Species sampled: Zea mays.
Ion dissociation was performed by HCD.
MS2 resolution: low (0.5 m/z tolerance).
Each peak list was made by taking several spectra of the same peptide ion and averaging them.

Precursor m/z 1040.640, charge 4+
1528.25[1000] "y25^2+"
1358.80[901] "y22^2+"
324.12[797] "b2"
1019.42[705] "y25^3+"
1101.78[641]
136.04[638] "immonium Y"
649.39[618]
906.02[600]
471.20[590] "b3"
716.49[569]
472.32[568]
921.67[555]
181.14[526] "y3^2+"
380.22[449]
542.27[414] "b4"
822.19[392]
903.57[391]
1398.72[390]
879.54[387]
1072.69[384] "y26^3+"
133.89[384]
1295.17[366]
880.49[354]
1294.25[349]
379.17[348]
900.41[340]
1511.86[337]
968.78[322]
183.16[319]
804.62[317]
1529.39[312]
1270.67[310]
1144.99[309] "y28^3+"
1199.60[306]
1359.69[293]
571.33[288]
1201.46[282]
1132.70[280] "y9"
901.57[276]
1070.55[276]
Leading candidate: YC[+57.0215]FAWGC[+57.0215]C[+57.0215]PLEGATC[+57.0215]C[+57.0215]DDHYSC[+57.0215]C[+57.0215]PHDYPVC[+57.0215]N[+0.9840]VK (confidence 90%)
Mods: carbamidomethylation on C2, carbamidomethylation on C7, carbamidomethylation on C8, carbamidomethylation on C15, carbamidomethylation on C16, carbamidomethylation on C22, carbamidomethylation on C23, carbamidomethylation on C30 and deamidation on N31
Molecular formula: C174H243N47O57S8
Calculated monoisotopic mass: 4158.5327 Da
Intensity explained: 37%